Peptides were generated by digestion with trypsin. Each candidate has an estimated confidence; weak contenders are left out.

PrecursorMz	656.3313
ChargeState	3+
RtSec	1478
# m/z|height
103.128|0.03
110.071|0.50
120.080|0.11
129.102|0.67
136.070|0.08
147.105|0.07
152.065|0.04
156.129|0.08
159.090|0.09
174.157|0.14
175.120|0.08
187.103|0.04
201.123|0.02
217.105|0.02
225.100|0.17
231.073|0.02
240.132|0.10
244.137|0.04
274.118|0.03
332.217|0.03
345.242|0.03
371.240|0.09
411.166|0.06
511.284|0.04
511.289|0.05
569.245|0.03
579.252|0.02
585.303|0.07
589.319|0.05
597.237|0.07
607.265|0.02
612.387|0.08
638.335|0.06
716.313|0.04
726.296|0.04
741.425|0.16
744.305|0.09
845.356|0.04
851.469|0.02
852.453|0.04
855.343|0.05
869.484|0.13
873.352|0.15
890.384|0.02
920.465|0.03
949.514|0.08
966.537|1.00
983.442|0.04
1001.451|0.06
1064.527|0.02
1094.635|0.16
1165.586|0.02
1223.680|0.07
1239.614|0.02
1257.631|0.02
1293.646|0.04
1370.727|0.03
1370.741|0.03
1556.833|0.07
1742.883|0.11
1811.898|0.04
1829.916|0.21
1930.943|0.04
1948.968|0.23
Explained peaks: y1 at 175.120; y3 at 371.240; y5 at 612.387; y6 at 741.425; y7 at 869.484; y8 at 966.537; y9 at 1094.635; y10 at 1223.680; y11 at 1370.741; y12 at 1556.833; y14 at 1742.883; y15 at 1829.916; b2 at 225.100; b4 at 411.166; b5 at 597.237; b6 at 744.305; b7 at 873.352; b8 at 1001.451; y7-H2O at 851.469; y7-NH3 at 852.453; y8-NH3 at 949.514; y15-H2O at 1811.898; b6-H2O at 726.296; b7-H2O at 855.343; b8-H2O at 983.442; a5 at 569.245; a6 at 716.313; a7 at 845.356; H immonium at 110.071; F immonium at 120.080; W immonium at 159.090
Putative peptide: HSGEWFEKPQEQLPVR 0.99
Modified residues: none
Chemical formula: C89H131N25O26
Monoisotopic mass: 1965.9697 Da
Mass error: +1.2 ppm
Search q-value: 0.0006
Termini: one end was not made by the enzyme
Residues the ladder does not order: G3-E4, Q12-L13, P14-V15